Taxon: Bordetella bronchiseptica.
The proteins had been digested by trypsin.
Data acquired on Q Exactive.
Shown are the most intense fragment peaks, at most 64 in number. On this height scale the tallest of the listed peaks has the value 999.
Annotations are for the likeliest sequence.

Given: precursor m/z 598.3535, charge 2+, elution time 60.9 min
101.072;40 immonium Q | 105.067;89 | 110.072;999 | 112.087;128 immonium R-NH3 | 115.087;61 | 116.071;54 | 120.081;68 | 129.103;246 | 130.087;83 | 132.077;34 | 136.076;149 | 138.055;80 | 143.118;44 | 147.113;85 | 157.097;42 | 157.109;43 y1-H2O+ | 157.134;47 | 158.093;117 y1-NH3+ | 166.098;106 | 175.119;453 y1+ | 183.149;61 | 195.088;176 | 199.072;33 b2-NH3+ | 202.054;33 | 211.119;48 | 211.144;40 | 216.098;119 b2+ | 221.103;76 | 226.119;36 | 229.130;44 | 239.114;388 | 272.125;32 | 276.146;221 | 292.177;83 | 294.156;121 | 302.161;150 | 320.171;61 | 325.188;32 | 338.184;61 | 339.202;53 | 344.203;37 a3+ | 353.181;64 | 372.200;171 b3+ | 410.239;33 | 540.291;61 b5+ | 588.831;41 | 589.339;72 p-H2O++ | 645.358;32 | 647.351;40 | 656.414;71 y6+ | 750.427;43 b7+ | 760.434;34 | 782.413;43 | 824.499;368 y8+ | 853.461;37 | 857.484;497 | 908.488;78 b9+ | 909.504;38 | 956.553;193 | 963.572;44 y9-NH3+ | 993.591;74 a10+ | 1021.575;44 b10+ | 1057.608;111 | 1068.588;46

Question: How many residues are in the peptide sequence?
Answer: 11 residues.

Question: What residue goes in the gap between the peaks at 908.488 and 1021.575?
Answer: Taking the difference yields 113.087, in agreement with leucine or isoleucine (L/I), residue mass 113.084.

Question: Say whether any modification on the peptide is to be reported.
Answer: No, there is none to report.

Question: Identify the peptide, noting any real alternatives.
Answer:
1) SQRPAPLTGIR (90%)
Looks chimeric with: HTVPLQASVSR (2+, m/z 597.83): b2+ 239.114, b3+ 338.184, y6+ 647.351, y7+ 760.434, y8+ 857.484, y9+ 956.553, y10+ 1057.608